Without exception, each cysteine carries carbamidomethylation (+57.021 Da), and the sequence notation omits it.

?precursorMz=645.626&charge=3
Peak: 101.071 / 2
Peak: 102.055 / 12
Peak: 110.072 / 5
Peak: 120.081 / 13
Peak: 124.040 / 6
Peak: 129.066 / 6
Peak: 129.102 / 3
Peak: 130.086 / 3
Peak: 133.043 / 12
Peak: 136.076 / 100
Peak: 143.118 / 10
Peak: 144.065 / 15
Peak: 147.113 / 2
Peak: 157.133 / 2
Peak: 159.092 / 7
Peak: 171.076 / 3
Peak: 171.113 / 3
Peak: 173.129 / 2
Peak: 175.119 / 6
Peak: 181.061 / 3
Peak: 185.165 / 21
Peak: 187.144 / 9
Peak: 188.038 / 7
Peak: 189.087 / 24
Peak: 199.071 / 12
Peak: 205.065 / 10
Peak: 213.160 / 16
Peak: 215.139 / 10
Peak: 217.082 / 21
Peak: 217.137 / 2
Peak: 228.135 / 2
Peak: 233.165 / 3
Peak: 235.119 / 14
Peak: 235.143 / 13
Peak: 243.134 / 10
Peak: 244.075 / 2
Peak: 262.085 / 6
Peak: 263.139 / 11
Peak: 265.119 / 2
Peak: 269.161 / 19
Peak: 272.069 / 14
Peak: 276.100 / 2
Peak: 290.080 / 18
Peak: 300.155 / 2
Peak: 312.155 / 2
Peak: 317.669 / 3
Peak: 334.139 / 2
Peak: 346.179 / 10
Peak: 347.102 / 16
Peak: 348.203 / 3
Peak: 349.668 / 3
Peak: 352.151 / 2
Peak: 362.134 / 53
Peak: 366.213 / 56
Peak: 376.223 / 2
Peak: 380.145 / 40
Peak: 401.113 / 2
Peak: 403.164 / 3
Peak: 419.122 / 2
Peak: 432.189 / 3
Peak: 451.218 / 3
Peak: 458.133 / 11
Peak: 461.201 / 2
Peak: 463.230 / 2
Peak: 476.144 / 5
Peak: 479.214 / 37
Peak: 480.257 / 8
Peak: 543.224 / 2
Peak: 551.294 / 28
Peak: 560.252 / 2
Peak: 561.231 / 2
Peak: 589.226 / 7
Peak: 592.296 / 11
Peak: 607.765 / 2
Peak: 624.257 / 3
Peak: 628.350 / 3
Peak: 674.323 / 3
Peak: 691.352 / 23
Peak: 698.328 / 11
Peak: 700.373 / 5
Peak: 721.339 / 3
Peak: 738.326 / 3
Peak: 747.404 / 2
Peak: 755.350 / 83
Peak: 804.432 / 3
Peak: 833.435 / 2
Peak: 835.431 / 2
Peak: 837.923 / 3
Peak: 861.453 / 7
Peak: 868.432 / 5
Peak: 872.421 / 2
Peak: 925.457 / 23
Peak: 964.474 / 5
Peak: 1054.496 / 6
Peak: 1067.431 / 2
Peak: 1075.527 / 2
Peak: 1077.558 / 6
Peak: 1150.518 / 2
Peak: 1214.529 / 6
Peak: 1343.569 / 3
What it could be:
1) DTYVIECEGIGM[Oxidation]ANPHL	99%
PTMs: oxidation on M12
Elemental formula: C82H127N21O29S2
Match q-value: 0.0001
Order not fixed by the main ion series: D1-T2, H16-L17
Annotated peaks: 136.076 = Y immonium, 755.350 = y7+, 366.213 = y3+, 362.134 = b3-H2O+, 380.145 = b3+, 479.214 = b4+, 551.294 = y5+, 189.087 = a2+, 691.352 = y7-CH4SO+, 925.457 = y9+, 217.082 = b2+, 185.165 = int. VI-CO, 269.161 = y2+, 290.080 = int. EC, 213.160 = int. VI, 347.102 = int. CEG, 235.119 = int. PH, 272.069 = int. EC-H2O, 235.143 = int. YV-CO, 102.055 = E immonium, 199.071 = b2-H2O+, 133.043 = C(cam) immonium, 263.139 = int. YV, 592.296 = b5+, 698.328 = y6+, 143.118 = int. GI-CO, 205.065 = int. GM[Oxidation], 215.139 = int. IE-CO, 243.134 = int. IE, 480.257 = y4+, 861.453 = y9-CH4SO+, 1214.529 = y11+, 262.085 = int. EC-CO, 1054.496 = y10+, 868.432 = y8+, 110.072 = H immonium, 476.144 = int. ECEG, 317.669 = y6-CH4SO++, 171.113 = int. GI, 348.203 = y3-H2O+, 1343.569 = y12+, 403.164 = int. IEC, 721.339 = b6+, 804.432 = y8-CH4SO+, 349.668 = y6++, 738.326 = y7-NH3+, 451.218 = a4+, 461.201 = b4-H2O+, 228.135 = int. GIG, 276.100 = int. GM[Oxidation]A, 463.230 = y9++, 401.113 = int. ECE-H2O, 376.223 = int. YVI, 1067.431 = b9+, 265.119 = int. TY, 607.765 = y11++, 352.151 = a3+, 300.155 = int. EGI, 419.122 = int. ECE

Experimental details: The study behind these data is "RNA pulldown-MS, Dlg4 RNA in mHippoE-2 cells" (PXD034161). Sample species: Mus musculus. The study seeks RNA-binding proteins that prefer m6A-modified RNA, using a biotinylated RNA bait from a known m6A site in the Dlg4 (PSD-95) mRNA 3'-UTR. Lysates of a mouse hippocampal cell line were pulled down with m6A-RNA, unmodified A-RNA or no RNA, and the eluates were compared by proteomics. Sample details: strain: mHippoE-2; material: hippocampal cell line lysate; extract: RNA pulldown, streptavidin-agarose, biotin elution. The protease here was trypsin. Instrument used: Q Exactive HF.